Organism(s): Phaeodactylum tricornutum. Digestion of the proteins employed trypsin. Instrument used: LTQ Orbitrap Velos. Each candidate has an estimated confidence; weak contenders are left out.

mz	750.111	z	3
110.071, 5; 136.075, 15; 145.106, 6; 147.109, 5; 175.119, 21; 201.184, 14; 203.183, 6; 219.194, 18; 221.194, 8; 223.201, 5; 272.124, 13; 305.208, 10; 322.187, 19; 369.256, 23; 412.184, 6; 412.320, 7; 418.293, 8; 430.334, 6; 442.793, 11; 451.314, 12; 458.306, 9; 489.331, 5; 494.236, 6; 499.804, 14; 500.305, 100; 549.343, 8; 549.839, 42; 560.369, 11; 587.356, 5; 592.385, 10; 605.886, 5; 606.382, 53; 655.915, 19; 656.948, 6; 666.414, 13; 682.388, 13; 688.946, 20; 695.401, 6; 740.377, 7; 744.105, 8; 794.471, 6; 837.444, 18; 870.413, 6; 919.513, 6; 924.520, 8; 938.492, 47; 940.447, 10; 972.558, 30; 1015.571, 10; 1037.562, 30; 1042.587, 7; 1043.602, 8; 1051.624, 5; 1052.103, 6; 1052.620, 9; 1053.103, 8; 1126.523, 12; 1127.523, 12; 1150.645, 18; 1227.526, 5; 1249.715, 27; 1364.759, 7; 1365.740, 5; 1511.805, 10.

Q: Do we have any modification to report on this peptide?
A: Yes, report an iTRAQ 8-plex tag on the N-terminus and an iTRAQ 8-plex tag on K1.

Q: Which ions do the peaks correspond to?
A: y1 at 175.12, y4 at 458.31, y5 at 587.36, y7 at 837.44, y8 at 938.49, y9 at 1037.56, y10 at 1150.65, y11 at 1249.72, y12 at 1364.76, y13 at 1511.81, b1^2 at 369.26, b2^2 at 442.79, b3^2 at 500.31, b4^2 at 549.84, b5^2 at 606.38, b6^2 at 655.92, b11^2 at 924.52, b12-NH3^2 at 972.56, p-H2O^3 at 744.11, Imm-Y at 136.08

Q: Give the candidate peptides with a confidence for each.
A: (+304.21)-K(+304.21)FDVLVTSYEGLLR
Confidence: 0.99
Next best: none in contention

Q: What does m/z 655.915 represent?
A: The signal at m/z 655.915 is annotated b6^2: the first 6 residues (KFDVLV), charge 2+.

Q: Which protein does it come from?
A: Helicase ATP-binding domain-containing protein (PTTT1_LOCUS24063, A0A8J9S7E2), residues 79 to 92.